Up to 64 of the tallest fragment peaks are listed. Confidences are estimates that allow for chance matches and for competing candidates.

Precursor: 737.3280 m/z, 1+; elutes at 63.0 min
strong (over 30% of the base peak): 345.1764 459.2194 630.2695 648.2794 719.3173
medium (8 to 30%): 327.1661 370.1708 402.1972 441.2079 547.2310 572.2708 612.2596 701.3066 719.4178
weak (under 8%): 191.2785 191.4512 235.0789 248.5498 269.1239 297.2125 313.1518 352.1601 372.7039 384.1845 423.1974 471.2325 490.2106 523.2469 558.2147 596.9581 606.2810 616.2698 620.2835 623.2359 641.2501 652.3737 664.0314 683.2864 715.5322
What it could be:
#1 MFGGPGTA (99%)
Formula: C32H48N8O10S | Calculated mass: 736.3214 Da | Explained intensity: 77% | Bonds covered: 7 of 7 | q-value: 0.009 | Taxon: Homo sapiens | Observed mass: 736.321 Da
Interpreted peaks: 345.1764 -> y4, 402.1972 -> y5, 459.2194 -> y6, 606.2810 -> y7, 490.2106 -> b5, 547.2310 -> b6, 648.2794 -> b7, 327.1661 -> y4-H2O, 384.1845 -> y5-H2O, 441.2079 -> y6-H2O, 630.2695 -> b7-H2O, 620.2835 -> a7, 719.3173 -> parent-H2O, 269.1239 -> internal GGPG, 313.1518 -> internal GPGT

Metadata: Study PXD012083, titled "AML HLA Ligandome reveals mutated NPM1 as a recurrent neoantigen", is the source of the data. The sample originates from Homo sapiens. Sample details: material: peripheral blood mononuclear cells; clinical group: acute myeloid leukemia; extract: HLA-bound peptides (immunoprecipitation). Undigested sample; no protease applied. Precursors were fragmented using CID.